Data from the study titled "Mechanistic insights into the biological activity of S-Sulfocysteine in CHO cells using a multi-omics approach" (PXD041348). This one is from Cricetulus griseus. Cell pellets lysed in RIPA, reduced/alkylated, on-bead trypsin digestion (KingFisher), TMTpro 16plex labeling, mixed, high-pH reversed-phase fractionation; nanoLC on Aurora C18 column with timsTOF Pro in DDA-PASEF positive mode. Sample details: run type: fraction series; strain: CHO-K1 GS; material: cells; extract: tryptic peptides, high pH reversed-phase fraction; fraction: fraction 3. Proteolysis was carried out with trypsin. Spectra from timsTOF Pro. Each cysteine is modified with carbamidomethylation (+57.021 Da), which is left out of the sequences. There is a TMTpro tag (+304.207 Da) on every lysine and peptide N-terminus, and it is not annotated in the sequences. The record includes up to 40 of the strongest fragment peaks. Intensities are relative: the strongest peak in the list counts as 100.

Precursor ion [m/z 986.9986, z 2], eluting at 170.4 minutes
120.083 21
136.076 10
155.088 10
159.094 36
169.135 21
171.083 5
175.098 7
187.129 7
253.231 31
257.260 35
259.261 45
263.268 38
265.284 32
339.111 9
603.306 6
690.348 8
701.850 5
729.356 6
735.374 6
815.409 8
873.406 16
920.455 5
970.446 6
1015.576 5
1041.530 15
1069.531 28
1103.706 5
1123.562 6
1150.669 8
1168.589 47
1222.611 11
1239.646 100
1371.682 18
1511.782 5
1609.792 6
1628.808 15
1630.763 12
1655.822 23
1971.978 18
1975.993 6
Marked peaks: 1239.646 = b9, 1168.589 = b8, 159.094 = immonium W, 1069.531 = b7, 1655.822 = b12, 873.406 = b5, 1041.530 = a7, 1222.611 = b9-NH3, 136.076 = immonium Y, 603.306 = y5, 729.356 = b3, 970.446 = b6
Assignment: YM(+15.99)NSGPVVAMVWEGL - near certain, 99%
Modifications: oxidation on M2
Theoretical neutral mass: 1971.9759 Da
Matched intensity: 43%
Bond coverage: 8 of 14
Protein: Nucleoside diphosphate kinase (LOC100765627, G3HBD3)
Taxon: Cricetulus griseus
Measured neutral mass: 1971.983 Da